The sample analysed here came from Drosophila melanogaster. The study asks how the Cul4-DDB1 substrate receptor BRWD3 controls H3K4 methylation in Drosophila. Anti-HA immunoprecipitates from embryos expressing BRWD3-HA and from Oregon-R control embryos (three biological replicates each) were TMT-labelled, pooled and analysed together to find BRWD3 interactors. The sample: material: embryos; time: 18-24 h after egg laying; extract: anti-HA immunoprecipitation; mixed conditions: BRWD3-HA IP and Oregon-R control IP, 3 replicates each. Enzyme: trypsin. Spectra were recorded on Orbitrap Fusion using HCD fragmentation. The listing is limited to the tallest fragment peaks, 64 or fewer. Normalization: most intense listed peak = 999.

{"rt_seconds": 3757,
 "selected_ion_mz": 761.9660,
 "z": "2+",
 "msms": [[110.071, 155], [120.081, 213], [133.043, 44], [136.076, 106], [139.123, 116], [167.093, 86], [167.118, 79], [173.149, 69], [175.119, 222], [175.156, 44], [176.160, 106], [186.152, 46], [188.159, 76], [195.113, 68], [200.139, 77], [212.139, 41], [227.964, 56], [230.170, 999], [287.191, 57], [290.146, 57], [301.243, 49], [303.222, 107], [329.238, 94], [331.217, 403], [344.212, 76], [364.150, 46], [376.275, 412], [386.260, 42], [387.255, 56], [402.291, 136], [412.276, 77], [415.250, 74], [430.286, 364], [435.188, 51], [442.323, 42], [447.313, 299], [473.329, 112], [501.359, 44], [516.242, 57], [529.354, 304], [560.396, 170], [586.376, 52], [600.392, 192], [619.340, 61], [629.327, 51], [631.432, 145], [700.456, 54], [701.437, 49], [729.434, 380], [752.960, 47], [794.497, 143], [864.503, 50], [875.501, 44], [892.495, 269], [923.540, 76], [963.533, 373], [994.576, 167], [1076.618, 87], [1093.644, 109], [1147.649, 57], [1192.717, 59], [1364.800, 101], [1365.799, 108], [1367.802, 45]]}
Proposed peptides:
1. [TMT6plex]-TVVAEYAIAK[TMT6plex]: 99%
Modifications: a TMT 6/10/11-plex tag on the N-terminus and a TMT 6/10/11-plex tag on K10
Elemental formula: C65[13C]8H121N13[15N]2O19
Protein: RNA helicase (Mtr4, Q9Y134)
Protein positions: 180-189
Protein's organism: Drosophila melanogaster
Measured neutral mass: 1521.917 Da
Order taken from the database: none
Ions assigned: 376.275 -> y1 | 447.313 -> y2 | 560.396 -> y3 | 631.432 -> y4 | 794.497 -> y5 | 923.540 -> y6 | 994.576 -> y7 | 1093.644 -> y8 | 1192.717 -> y9 | 331.217 -> b1 | 430.286 -> b2 | 529.354 -> b3 | 600.392 -> b4 | 729.434 -> b5 | 892.495 -> b6 | 963.533 -> b7 | 1076.618 -> b8 | 1147.649 -> b9 | 412.276 -> b2-H2O | 303.222 -> a1 | 402.291 -> a2 | 501.359 -> a3 | 701.437 -> a5 | 864.503 -> a6 | 752.960 -> precursor-H2O 2+ | 364.150 -> AEY internal | 435.188 -> AEYA internal | 136.076 -> imm Y | 230.170 -> intact tag